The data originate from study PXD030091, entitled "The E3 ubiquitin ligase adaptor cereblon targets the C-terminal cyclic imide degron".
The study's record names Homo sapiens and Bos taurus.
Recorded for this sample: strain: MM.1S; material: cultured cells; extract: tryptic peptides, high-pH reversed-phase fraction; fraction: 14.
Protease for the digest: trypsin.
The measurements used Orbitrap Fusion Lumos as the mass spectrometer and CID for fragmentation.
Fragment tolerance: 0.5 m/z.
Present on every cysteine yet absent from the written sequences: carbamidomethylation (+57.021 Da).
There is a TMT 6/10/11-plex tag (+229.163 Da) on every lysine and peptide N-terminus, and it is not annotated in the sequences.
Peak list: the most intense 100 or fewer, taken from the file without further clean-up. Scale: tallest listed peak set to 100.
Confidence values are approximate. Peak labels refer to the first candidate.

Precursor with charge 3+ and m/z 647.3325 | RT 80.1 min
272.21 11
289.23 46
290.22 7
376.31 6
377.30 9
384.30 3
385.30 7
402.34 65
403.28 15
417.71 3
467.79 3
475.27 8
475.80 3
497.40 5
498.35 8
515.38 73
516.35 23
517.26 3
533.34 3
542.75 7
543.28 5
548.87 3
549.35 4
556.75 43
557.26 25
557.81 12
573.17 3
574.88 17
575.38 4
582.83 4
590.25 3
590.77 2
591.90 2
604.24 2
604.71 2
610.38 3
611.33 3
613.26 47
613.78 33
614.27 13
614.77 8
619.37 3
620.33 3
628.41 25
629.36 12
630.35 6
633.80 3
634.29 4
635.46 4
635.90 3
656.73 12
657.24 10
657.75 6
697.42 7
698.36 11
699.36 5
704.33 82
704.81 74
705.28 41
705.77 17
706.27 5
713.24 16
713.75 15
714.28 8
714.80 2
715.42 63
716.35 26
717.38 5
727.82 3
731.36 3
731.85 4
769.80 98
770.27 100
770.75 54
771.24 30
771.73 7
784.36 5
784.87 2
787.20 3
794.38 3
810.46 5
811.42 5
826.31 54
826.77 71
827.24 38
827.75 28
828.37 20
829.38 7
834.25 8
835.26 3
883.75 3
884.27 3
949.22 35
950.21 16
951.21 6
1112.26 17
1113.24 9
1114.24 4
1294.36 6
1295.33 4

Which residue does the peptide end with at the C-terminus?
That is arginine (R).

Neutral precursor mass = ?
1938.976 Da, where the mass equals 3 times (m/z − 1.00728).

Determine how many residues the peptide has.
14 amino acid residues.

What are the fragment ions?
y2-17: 272.21
y2: 289.23
b1: 377.30
y3: 402.34
y3 13C: 403.28
y4-17: 498.35
y4: 515.38
y4 13C: 516.35
b7^2: 556.75
b8^2: 613.26
y5: 628.41
y5 13C: 629.36
b3: 634.29
b9^2: 656.73
y6-18: 697.42
y6-17: 698.36
y6-17 13C: 699.36
b10-18^2: 704.33
b10^2: 713.24
y6: 715.42
y6 13C: 716.35
b11^2: 770.27
b12^2: 826.77
b5: 834.25
b5 13C: 835.26
b6: 949.22
b6 13C: 950.21
b7: 1112.26
b7 13C: 1113.24

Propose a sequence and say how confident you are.
- M[Oxidation]PCAEDYLSLILNR (confidence 98%)

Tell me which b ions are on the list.
b1, b3, b5, b6, b7, b8, b9, b10, b11 and b12.